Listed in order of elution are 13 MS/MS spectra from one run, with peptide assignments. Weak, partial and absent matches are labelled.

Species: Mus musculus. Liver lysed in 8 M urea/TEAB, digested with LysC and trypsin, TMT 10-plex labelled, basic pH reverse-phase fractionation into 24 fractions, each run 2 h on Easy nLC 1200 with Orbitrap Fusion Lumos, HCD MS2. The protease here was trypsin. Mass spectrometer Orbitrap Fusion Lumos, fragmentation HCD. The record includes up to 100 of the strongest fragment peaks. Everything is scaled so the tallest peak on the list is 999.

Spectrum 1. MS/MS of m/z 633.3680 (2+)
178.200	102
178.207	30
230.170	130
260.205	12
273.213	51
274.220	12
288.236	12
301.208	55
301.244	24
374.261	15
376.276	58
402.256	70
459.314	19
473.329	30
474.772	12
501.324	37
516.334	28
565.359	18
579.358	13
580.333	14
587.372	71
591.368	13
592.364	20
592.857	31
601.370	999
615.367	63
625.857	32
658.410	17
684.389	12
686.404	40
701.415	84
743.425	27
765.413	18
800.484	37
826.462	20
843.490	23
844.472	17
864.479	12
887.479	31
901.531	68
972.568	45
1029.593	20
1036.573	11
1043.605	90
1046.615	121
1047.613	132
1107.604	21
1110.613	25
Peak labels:
376.276: y1
580.333: y3
765.413: y5
864.479: y6
301.208: b1
402.256: b2
501.324: b3
615.367: b4
686.404: b5
743.425: b6
459.314: y2-CH4SO
516.334: y3-CH4SO
701.415: y5-CH4SO
800.484: y6-CH4SO
901.531: y7-CH4SO
826.462: b7-CH4SO
273.213: a1
374.261: a2
473.329: a3
587.372: a4
658.410: a5
601.370: p-CH4SO^2
230.170: cleaved tag
Best candidate: (+229.16)-ATVNAGM(+15.99)K(+229.16) (prob. 0.99)
Precursor error: -0.0 ppm
Source protein: Aldehyde oxidase 3 (Aox3, G3X982)
Protein positions: 439-446
Taxon: Mus musculus
Specificity: one end was not made by the enzyme

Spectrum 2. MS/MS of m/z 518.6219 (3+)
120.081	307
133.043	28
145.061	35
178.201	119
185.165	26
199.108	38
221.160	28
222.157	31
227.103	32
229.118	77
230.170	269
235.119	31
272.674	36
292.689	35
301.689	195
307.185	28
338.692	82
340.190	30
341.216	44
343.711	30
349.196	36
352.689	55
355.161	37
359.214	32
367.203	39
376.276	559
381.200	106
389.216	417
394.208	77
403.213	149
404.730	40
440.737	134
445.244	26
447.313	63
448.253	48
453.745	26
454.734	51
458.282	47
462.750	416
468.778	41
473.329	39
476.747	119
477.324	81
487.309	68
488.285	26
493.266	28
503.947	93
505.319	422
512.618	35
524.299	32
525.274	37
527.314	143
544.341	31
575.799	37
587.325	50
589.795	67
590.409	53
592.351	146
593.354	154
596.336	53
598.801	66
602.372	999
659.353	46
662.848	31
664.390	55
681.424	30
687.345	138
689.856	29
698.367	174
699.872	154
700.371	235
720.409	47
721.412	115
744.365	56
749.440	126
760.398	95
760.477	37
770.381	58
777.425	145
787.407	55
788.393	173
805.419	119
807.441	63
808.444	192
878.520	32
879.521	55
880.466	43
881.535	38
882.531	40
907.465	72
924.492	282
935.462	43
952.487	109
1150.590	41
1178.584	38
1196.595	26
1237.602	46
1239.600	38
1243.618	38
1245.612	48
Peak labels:
376.276: y1
505.319: y2
602.372: y3
301.689: y3^2
749.440: y4
544.341: b3
272.674: b3^2
352.689: b4^2
805.419: b5
403.213: b5^2
952.487: b6
476.747: b6^2
525.274: b7^2
1178.584: b8
589.795: b8^2
487.309: y2-H2O
527.314: b3-NH3
687.345: b4-NH3
787.407: b5-H2O
788.393: b5-NH3
394.208: b5-H2O^2
935.462: b6-NH3
924.492: a6
1150.590: a8
512.618: p-H2O^3
777.425: p^2
199.108: PE-CO internal
227.103: PE internal
120.081: Imm-F
133.043: Imm-C(cam)
230.170: cleaved tag
Best candidate: (+229.16)-RTGC(+57.02)TFPEK(+229.16) (prob. 0.99)
Precursor error: +0.1 ppm
Source protein: Adenosine kinase (Adk, P55264)
Protein positions: 349-357
Taxon: Mus musculus

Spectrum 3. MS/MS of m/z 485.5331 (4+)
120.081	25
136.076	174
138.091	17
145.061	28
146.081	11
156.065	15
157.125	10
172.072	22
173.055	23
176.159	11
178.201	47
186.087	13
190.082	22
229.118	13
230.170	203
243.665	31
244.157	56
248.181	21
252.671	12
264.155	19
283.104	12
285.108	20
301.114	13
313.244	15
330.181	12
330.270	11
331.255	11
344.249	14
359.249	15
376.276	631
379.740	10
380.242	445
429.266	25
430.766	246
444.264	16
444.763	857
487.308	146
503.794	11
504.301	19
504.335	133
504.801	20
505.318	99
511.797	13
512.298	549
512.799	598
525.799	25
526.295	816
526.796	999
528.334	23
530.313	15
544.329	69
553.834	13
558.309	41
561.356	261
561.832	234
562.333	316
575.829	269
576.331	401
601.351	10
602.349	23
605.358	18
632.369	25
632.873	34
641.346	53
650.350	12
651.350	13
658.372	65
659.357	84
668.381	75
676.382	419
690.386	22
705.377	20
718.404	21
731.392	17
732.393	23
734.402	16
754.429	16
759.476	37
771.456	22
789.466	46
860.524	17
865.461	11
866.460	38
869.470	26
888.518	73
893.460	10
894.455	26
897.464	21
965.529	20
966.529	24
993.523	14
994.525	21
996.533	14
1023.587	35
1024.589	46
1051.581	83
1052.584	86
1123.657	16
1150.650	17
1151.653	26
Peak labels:
376.276: y1
504.335: y2
252.671: y2^2
561.356: y3
676.382: y4
789.466: y5
759.476: b3
380.242: b3^2
888.518: b4
444.763: b4^2
1051.581: b5
526.295: b5^2
1150.650: b6
575.829: b6^2
632.369: b7^2
359.249: y1-NH3
487.308: y2-NH3
244.157: y2-NH3^2
544.329: y3-NH3
658.372: y4-H2O
659.357: y4-NH3
330.181: y4-NH3^2
860.524: a4
1023.587: a5
145.061: GD-CO internal
173.055: GD internal
186.087: GQ internal
229.118: IN(+0.98) internal
301.114: N(+0.98)GQ internal
136.076: Imm-Y
230.170: cleaved tag
526.796: b5^2 M+1
632.873: b7^2 M+1
1052.584: b5 M+1
Best candidate: (+229.16)-K(+229.16)GDEYVIN(+0.98)GQK(+229.16) (prob. 0.98)
Precursor error: +0.1 ppm
Source protein: Medium-chain specific acyl-CoA dehydrogenase, mitochondrial (Acadm, P45952)
Protein positions: 179-189
Taxon: Mus musculus

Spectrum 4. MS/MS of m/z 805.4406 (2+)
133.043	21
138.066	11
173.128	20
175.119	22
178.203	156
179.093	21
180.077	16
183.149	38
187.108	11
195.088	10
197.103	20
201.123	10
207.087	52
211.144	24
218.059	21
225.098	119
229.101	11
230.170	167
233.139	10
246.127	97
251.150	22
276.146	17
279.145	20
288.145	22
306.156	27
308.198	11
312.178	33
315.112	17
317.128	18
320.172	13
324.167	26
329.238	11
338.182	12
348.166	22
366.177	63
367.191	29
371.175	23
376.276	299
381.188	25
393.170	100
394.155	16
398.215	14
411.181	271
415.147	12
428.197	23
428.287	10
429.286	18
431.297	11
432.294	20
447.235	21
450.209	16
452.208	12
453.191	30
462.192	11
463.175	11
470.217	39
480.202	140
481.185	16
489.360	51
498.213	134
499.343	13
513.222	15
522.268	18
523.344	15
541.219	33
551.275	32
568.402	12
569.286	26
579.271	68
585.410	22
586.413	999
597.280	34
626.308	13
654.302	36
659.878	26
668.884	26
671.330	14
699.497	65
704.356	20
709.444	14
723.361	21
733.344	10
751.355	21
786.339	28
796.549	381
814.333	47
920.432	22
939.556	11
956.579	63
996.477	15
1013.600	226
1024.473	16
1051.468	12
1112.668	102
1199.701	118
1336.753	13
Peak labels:
376.276: y1
489.360: y2
586.413: y3
699.497: y4
796.549: y5
956.579: y6
1013.600: y7
1112.668: y8
1199.701: y9
1336.753: y10
668.884: y10^2
411.181: b3
498.213: b4
597.280: b5
654.302: b6
814.333: b7
1024.473: b9
568.402: y3-H2O
939.556: y6-NH3
659.878: y10-H2O^2
393.170: b3-H2O
480.202: b4-H2O
579.271: b5-H2O
133.043: a1
246.127: a2
470.217: a4
569.286: a5
626.308: a6
786.339: a7
996.477: a9
183.149: PL-CO internal
187.108: SV internal
197.103: HS-CO internal
207.087: HS-H2O internal
211.144: PL internal
218.059: GC(+57.02) internal
225.098: HS internal
251.150: LH internal
306.156: HSV-H2O internal
308.198: PLP internal
315.112: GC(+57.02)P internal
317.128: VGC(+57.02) internal
320.172: LHS-H2O internal
324.167: HSV internal
338.182: LHS internal
371.175: C(+57.02)PL internal
381.188: HSVG internal
428.197: GC(+57.02)PL internal
230.170: cleaved tag
Best candidate: C(+57.02)LHSVGC(+57.02)PLPLK(+229.16) (prob. 0.99)
Precursor error: -1.0 ppm
Source protein: Phosphoenolpyruvate carboxykinase, cytosolic [GTP] (Pck1, Q9Z2V4)
Protein positions: 192-203
Taxon: Mus musculus

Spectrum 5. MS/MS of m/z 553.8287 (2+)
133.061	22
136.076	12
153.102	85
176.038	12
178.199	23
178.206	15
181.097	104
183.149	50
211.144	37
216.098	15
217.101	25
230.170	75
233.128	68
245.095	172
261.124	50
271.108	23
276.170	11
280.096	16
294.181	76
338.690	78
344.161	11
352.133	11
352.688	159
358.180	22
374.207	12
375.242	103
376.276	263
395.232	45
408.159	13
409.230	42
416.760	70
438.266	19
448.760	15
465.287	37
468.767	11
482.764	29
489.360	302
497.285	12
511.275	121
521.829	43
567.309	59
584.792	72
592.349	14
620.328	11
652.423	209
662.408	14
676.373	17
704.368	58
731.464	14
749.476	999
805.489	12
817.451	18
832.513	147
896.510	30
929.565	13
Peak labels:
376.276: y1
489.360: y2
652.423: y3
749.476: y4
375.242: y4^2
896.510: y5
448.760: y5^2
497.285: y6^2
211.144: b2
358.180: b3
731.464: y4-H2O
832.513: y5-CH4SO
416.760: y5-CH4SO^2
929.565: y6-CH4SO
465.287: y6-CH4SO^2
294.181: b3-CH4SO
183.149: a2
521.829: p-CH4SO^2
217.101: PM(+15.99)-CO internal
233.128: PY-CO internal
245.095: PM(+15.99) internal
261.124: PY internal
374.207: PYL internal
408.159: M(+15.99)PY internal
136.076: Imm-Y
230.170: cleaved tag
Best candidate: LPM(+15.99)PYLK(+229.16) (prob. 0.99)
Precursor error: +1.8 ppm

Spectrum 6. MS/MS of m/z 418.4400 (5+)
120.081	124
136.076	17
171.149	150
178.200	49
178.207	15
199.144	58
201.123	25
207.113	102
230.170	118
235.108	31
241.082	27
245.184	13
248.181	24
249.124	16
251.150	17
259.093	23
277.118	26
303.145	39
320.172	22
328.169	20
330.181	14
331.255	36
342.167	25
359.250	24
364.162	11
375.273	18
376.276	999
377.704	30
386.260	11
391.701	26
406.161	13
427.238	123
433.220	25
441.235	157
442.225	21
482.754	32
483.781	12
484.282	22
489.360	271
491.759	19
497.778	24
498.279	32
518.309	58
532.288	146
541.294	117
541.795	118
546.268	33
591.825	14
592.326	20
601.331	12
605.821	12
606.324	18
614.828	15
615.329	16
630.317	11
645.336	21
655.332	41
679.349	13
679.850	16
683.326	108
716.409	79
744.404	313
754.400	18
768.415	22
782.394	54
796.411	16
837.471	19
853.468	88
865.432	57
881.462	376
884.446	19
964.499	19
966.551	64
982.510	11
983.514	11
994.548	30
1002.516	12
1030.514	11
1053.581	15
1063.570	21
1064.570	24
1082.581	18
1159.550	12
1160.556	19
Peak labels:
376.276: y1
489.360: y2
245.184: y2^2
199.144: b2
518.309: b4
744.404: b6
881.462: b7
441.235: b7^2
994.548: b8
497.778: b8^2
541.294: b9^2
614.828: b10^2
679.349: b11^2
359.250: y1-NH3
1063.570: b9-H2O
532.288: b9-H2O^2
605.821: b10-H2O^2
171.149: a2
716.409: a6
853.468: a7
966.551: a8
201.123: IS internal
207.113: SF-CO internal
235.108: SF internal
241.082: EE-H2O internal
249.124: FE-CO internal
251.150: HI internal
259.093: EE internal
277.118: FE internal
320.172: YR internal
364.162: PEH internal
406.161: FEE internal
546.268: YRPE internal
120.081: Imm-F
136.076: Imm-Y
230.170: cleaved tag
541.795: b9^2 M+1
615.329: b10^2 M+1
679.850: b11^2 M+1
1064.570: b9-H2O M+1
Best candidate: VVYRPEHISFEELLK(+229.16) (prob. 0.99)
Precursor error: +0.9 ppm
Source protein: Mitochondrial peptide methionine sulfoxide reductase (Msra, Q9D6Y7)
Protein positions: 119-133
Taxon: Mus musculus

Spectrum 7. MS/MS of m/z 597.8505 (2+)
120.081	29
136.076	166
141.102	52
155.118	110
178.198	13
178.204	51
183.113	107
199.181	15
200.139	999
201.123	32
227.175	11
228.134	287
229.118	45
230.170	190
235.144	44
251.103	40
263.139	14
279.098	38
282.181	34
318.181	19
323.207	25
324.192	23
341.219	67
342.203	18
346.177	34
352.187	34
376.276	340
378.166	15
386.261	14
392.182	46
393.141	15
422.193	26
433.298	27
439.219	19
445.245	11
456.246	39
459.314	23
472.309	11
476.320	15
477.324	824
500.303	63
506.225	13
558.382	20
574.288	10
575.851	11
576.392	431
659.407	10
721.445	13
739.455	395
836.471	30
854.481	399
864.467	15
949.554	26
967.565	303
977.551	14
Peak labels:
376.276: y1
477.324: y2
576.392: y3
739.455: y4
854.481: y5
967.565: y6
228.134: b2
341.219: b3
456.246: b4
459.314: y2-H2O
558.382: y3-H2O
721.445: y4-H2O
836.471: y5-H2O
949.554: y6-H2O
323.207: b3-H2O
324.192: b3-NH3
439.219: b4-NH3
200.139: a2
183.113: VT-H2O internal
199.181: IL-CO internal
201.123: VT internal
227.175: IL internal
229.118: LD internal
235.144: YV-CO internal
251.103: DY-CO internal
263.139: YV internal
279.098: DY internal
342.203: ILD internal
378.166: DYV internal
392.182: LDY internal
136.076: Imm-Y
230.170: cleaved tag
Best candidate: NILDYVTK(+229.16) (prob. 0.99)
Precursor error: +0.5 ppm
Source protein: Protein mono-ADP-ribosyltransferase PARP9 (Parp9, Q8CAS9)
Protein positions: 221-228
Taxon: Mus musculus

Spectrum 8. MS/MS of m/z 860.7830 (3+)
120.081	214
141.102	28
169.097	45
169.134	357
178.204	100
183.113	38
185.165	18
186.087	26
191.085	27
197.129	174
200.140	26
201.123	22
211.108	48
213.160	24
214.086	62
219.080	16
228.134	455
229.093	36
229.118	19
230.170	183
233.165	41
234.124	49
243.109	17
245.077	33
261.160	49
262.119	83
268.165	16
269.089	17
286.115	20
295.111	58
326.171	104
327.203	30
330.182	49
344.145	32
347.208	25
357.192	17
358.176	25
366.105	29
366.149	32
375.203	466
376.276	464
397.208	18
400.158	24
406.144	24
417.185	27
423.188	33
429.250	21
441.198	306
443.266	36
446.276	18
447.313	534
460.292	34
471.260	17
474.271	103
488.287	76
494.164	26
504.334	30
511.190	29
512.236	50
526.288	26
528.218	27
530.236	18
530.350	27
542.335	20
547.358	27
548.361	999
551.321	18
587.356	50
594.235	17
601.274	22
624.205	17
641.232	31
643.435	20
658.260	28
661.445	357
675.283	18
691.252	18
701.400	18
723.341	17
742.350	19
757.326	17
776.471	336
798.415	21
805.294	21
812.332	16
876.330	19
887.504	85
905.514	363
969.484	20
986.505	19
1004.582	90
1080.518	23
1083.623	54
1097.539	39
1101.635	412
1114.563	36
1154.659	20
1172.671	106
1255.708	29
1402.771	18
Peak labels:
376.276: y1
447.313: y2
548.361: y3
661.445: y4
776.471: y5
905.514: y6
1004.582: y7
1101.635: y8
551.321: y8^2
1172.671: y9
228.134: b2
375.203: b3
488.287: b4
587.356: b5
701.400: b6
986.505: b10
1114.563: b11
530.350: y3-H2O
643.435: y4-H2O
887.504: y6-H2O
1083.623: y8-H2O
1154.659: y9-H2O
1255.708: y10-CH4SO
1402.771: y11-CH4SO
211.108: b2-NH3
357.192: b3-H2O
358.176: b3-NH3
471.260: b4-NH3
798.415: b7-NH3
969.484: b10-NH3
1097.539: b11-NH3
200.140: a2
347.208: a3
460.292: a4
141.102: AP-CO internal
169.097: AP internal
169.134: PV-CO internal
185.165: LV-CO internal
186.087: GQ internal
191.085: M(+15.99)A-CO internal
197.129: PV internal
201.123: VE-CO internal
213.160: LV internal
219.080: M(+15.99)A internal
229.093: NN internal
229.118: VE internal
233.165: FL-CO internal
234.124: NF-CO internal
243.109: GGQ internal
245.077: ED internal
261.160: FL internal
262.119: NF internal
268.165: APV internal
286.115: NNG internal
295.111: FM(+15.99) internal
326.171: PVE internal
327.203: LVN internal
344.145: VED internal
366.149: FM(+15.99)A internal
397.208: APVE internal
441.198: PVED internal
474.271: NFLV internal
120.081: Imm-F
230.170: cleaved tag
Best candidate: INFLVNNGGGQFM(+15.99)APVEDITAK(+229.16) (prob. 0.99)
Precursor error: +0.6 ppm
Source protein: Peroxisomal trans-2-enoyl-CoA reductase (Pecr, Q99MZ7)
Protein positions: 101-122
Taxon: Mus musculus

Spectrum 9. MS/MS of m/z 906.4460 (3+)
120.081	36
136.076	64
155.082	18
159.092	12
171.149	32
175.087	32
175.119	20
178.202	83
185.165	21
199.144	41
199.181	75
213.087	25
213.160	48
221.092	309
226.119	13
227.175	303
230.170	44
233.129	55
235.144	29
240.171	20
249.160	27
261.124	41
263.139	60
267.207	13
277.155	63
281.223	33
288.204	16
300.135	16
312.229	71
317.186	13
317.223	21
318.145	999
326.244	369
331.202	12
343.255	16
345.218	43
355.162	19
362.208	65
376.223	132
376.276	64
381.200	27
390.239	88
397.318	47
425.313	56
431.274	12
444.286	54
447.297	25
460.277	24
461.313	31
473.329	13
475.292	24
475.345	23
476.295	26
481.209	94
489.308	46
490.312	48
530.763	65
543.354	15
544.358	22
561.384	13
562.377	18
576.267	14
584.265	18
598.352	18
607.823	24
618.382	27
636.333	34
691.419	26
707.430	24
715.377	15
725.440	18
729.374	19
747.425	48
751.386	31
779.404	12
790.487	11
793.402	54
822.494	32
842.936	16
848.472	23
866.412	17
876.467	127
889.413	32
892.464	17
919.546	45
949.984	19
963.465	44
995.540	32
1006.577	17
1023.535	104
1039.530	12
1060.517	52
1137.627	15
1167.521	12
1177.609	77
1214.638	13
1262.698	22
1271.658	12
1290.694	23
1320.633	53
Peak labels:
175.119: y1
1167.521: y10
584.265: y10^2
343.255: b1
618.382: b3
747.425: b4
876.467: b5
1023.535: b6
1177.609: b8
1290.694: b9
848.472: a5
995.540: a6
1262.698: a9
120.081: Imm-F
136.076: Imm-Y
230.170: cleaved tag
Best candidate: (+229.16)-LFQEEFPGIPYPP(+15.99)DAAVEC(+57.02)HR (prob. 0.15) / (+229.16)-LFQEEFPGIPYP(+15.99)PDAAVEC(+57.02)HR (prob. 0.10) / (+229.16)-LFQEEFPGIPYPPDAAVEC(+57.02)H(+15.99)R (prob. 0.10) / other (prob. 0.65)

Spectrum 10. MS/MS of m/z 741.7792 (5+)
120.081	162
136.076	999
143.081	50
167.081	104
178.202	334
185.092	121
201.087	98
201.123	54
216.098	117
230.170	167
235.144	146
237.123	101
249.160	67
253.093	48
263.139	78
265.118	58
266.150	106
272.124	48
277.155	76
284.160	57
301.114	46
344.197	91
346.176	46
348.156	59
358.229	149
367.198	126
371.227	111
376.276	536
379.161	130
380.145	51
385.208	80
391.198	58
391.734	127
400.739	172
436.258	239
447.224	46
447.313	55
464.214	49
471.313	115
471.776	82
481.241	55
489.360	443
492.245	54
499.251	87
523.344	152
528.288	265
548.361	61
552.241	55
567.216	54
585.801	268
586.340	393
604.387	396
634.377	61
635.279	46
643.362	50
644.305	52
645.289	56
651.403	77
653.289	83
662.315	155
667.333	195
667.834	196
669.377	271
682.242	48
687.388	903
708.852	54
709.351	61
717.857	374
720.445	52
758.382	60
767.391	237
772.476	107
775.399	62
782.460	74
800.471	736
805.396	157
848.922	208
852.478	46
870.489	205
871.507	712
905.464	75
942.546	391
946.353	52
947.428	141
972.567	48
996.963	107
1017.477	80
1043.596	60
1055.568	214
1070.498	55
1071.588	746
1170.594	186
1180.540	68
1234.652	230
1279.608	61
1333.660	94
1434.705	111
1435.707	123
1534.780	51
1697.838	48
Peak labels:
376.276: y1
489.360: y2
604.387: y3
371.227: y4^2
870.489: y5
1055.568: y7
528.288: y7^2
1170.594: y8
585.801: y8^2
1333.660: y9
667.333: y9^2
1434.705: y10
717.857: y10^2
767.391: y11^2
848.922: y12^2
905.464: y13^2
358.229: b1
471.313: b2
586.340: b3
687.388: b4
800.471: b5
871.507: b6
942.546: b7
1071.588: b8
1234.652: b9
852.478: y5-H2O
708.852: y10-H2O^2
758.382: y11-H2O^2
669.377: b4-H2O
782.460: b5-H2O
772.476: a5
1043.596: a8
143.081: AA internal
167.081: PS-H2O internal
185.092: PS internal
201.087: AE internal
201.123: VT internal
216.098: TN internal
235.144: YV-CO internal
237.123: TY-CO internal
249.160: YL-CO internal
253.093: HD internal
263.139: YV internal
265.118: TY internal
266.150: PSV-H2O internal
272.124: AAE internal
277.155: YL internal
284.160: PSV internal
301.114: N(+0.98)GQ internal
348.156: YPS internal
379.161: TNY internal
380.145: TYN(+0.98) internal
385.208: LAAE internal
391.198: NYL internal
447.224: YPSV internal
492.245: TNYL internal
499.251: PSVTN internal
662.315: PSVTNY internal
136.076: Imm-Y
230.170: cleaved tag
667.834: y9^2 M+1
709.351: y10-H2O^2 M+1
1435.707: y10 M+1
Best candidate: (+229.16)-QIDTLAAEYPSVTNYLYVTYN(+0.98)GQEHDIK(+229.16) (prob. 0.99)
Precursor error: -1.8 ppm
Source protein: Carbamoyl-phosphate synthase [ammonia], mitochondrial (Cps1, Q8C196)
Protein positions: 943-970
Taxon: Mus musculus

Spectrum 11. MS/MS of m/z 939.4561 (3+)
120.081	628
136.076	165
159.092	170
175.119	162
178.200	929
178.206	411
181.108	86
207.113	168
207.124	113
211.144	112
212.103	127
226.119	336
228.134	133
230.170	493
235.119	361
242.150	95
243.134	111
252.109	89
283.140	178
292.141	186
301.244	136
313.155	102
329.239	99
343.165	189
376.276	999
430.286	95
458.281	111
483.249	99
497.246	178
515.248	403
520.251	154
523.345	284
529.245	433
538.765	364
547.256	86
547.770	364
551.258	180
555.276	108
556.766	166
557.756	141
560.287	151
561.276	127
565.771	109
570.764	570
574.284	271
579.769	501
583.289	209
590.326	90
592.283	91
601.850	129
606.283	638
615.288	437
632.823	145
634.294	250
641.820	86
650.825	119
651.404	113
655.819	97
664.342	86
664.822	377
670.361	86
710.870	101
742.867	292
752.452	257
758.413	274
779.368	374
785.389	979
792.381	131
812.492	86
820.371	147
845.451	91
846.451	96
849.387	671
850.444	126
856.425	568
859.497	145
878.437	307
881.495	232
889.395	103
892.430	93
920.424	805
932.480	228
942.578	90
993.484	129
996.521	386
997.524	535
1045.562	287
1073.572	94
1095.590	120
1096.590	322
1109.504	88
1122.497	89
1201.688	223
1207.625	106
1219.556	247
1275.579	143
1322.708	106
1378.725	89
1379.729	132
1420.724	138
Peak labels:
313.155: y2
1122.497: y9
1219.556: y10
329.239: b1
458.281: b2
849.387: b5
920.424: b6
529.245: b7^2
579.769: b8^2
615.288: b9^2
664.822: b10^2
742.867: b12^2
670.361: b4-CH4SO
785.389: b5-CH4SO
856.425: b6-CH4SO
993.484: b7-CH4SO
570.764: b8-H2O^2
606.283: b9-H2O^2
655.819: b10-H2O^2
1420.724: b12-CH4SO
301.244: a1
430.286: a2
892.430: a6
292.141: PHG internal
520.251: PHGLD internal
634.294: PHGLDN internal
120.081: Imm-F
159.092: Imm-W
230.170: cleaved tag
Best candidate: (+229.16)-VEM(+15.99)EDAHTAVVGIPHGLDNWSFF (prob. 0.99)
Precursor error: -0.5 ppm
Source protein: Protein phosphatase 1B (Ppm1b, P36993)
Protein positions: 34-56
Taxon: Mus musculus
Specificity: one end was not made by the enzyme

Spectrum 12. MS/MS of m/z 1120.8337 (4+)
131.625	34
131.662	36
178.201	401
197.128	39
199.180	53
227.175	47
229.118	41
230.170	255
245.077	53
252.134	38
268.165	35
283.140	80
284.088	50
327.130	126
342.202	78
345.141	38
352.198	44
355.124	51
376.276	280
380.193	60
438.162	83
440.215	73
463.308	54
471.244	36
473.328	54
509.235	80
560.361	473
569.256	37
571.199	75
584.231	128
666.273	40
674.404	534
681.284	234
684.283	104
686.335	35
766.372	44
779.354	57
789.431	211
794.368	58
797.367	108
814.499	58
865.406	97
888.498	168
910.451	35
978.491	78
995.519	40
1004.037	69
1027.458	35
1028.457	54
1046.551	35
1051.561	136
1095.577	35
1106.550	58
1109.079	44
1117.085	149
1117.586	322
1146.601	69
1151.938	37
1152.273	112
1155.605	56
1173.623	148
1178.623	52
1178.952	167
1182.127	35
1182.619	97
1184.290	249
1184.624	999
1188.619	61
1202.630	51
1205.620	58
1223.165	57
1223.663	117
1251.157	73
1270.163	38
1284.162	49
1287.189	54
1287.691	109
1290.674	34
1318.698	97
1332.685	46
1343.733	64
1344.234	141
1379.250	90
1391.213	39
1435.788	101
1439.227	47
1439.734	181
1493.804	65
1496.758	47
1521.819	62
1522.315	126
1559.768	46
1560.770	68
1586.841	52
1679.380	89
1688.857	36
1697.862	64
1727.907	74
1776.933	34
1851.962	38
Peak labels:
376.276: y1
463.308: y2
560.361: y3
674.404: y4
789.431: y5
888.498: y6
1051.561: y7
1188.619: y8
1004.037: y15^2
1117.085: y17^2
1173.623: y18^2
1223.165: y19^2
1287.189: y20^2
1343.733: y21^2
1379.250: y22^2
1435.788: y23^2
1521.819: y25^2
1151.938: y29^3
1184.290: y30^3
995.519: y15-NH3^2
252.134: PPG internal
283.140: PGQ internal
327.130: DNP internal
380.193: PPGQ internal
509.235: PPGQE internal
584.231: PGQEGD internal
230.170: cleaved tag
1117.586: y17^2 M+1
1152.273: y29^3 M+1
1184.624: y30^3 M+1
1223.663: y19^2 M+1
1287.691: y20^2 M+1
1344.234: y21^2 M+1
1522.315: y25^2 M+1
Best candidate: (+229.16)-DENGATLPPGQEGDIALQVLPERPFGLFTHYVDNPSK(+229.16) (prob. 0.99)
Precursor error: -1.3 ppm
Source protein: Acyl-coenzyme A synthetase ACSM3, mitochondrial (Acsm3, Q3UNX5)
Protein positions: 405-441
Taxon: Mus musculus
Specificity: one end was not made by the enzyme

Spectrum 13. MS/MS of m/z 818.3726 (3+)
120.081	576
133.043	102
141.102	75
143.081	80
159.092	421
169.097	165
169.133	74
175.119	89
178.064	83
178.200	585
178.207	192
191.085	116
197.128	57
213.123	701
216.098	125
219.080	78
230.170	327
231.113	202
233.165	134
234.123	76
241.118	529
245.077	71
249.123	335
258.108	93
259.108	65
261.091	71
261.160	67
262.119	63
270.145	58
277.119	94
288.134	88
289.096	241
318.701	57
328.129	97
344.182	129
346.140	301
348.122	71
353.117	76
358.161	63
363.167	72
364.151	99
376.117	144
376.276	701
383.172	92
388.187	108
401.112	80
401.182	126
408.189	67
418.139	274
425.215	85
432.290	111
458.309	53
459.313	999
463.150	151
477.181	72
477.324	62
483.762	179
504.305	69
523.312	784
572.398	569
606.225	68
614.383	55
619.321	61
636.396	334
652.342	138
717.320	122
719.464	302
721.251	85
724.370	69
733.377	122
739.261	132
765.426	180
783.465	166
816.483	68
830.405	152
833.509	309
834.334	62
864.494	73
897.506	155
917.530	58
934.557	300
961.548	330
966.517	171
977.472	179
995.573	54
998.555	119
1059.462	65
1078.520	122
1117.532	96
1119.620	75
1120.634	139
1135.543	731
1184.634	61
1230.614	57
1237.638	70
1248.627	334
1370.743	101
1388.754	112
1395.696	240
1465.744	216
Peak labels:
376.276: y1
523.312: y2
636.396: y3
318.701: y3^2
783.465: y4
897.506: y5
998.555: y6
1184.634: y7
277.119: b2
364.151: b3
739.261: b6
459.313: y2-CH4SO
572.398: y3-CH4SO
719.464: y4-CH4SO
833.509: y5-CH4SO
934.557: y6-CH4SO
1120.634: y7-CH4SO
259.108: b2-H2O
346.140: b3-H2O
477.181: b4-H2O
606.225: b5-H2O
721.251: b6-H2O
834.334: b7-H2O
249.123: a2
348.122: SME internal
358.161: EDI internal
363.167: TNF internal
376.117: MED internal
418.139: C(+57.02)QE internal
463.150: SMED internal
120.081: Imm-F
133.043: Imm-C(cam)
159.092: Imm-W
230.170: cleaved tag
Best candidate: EFSMEDIC(+57.02)QEWTNFIM(+15.99)K(+229.16) (prob. 0.99)
Precursor error: +0.3 ppm
Source protein: Alpha-tocopherol transfer protein (Ttpa, Q8BWP5)
Protein positions: 249-265
Taxon: Mus musculus